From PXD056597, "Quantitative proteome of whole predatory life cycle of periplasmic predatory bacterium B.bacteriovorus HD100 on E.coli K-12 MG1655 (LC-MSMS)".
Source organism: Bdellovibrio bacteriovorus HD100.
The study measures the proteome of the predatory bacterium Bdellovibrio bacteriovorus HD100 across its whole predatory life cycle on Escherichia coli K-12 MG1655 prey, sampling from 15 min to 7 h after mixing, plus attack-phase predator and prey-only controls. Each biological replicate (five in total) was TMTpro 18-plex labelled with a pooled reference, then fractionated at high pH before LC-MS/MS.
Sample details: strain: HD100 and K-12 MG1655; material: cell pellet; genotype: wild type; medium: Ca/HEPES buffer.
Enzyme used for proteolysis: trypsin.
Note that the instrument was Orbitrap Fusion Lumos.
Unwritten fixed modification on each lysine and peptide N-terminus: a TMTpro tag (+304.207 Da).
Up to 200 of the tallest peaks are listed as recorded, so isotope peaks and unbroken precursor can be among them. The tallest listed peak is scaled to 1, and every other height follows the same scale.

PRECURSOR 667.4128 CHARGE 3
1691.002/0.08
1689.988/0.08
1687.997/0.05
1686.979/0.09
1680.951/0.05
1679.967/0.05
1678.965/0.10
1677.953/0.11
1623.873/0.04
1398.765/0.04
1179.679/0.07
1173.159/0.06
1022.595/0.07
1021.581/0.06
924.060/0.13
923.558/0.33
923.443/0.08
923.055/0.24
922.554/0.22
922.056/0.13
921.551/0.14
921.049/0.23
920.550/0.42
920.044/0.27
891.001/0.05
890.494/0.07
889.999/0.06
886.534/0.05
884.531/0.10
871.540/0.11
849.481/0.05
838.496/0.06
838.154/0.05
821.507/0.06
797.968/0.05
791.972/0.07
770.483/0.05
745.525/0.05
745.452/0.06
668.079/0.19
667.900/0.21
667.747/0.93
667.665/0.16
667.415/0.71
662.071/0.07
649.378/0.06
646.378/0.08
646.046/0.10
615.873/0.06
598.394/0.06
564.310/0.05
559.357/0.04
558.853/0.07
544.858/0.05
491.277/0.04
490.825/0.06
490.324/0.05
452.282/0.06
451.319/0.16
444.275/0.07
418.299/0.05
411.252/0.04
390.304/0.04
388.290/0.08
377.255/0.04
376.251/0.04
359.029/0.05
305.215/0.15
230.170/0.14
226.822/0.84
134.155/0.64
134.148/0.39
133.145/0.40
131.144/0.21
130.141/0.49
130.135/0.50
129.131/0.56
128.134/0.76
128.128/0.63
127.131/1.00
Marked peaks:
  770.483 y7
  884.531 y8 +N
  1021.581 y9 +H
  791.972 y11(2+) +KE
  418.299 b1 +L
  490.324 b3(2+) +KE
  558.853 b4(2+) +H
  615.873 b5(2+) +N
  821.507 b9(2+)
  390.304 a1
  667.415 parent(3+)
  305.215 whole tag
  127.131 tag reporter
  128.128 tag reporter
  128.134 tag reporter
  129.131 tag reporter
  130.135 tag reporter
  130.141 tag reporter
  131.144 tag reporter
  133.145 tag reporter
  134.148 tag reporter
  134.155 tag reporter
  490.825 b3(2+) M+1
  559.357 b4(2+) M+1
  667.747 parent(3+) M+1
  668.079 parent(3+) M+2
Shortlist:
* LKEHNVLQAIAR: probable
Mods: only the fixed ones
Formula: C77[13C]14H156N22[15N]4O23
Bonds covered: 5 of 11
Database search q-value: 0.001
Protein match: Type I restriction enzyme endonuclease subunit (hsdR, Q6MH63)
Residues: 699-710
Species: Bdellovibrio bacteriovorus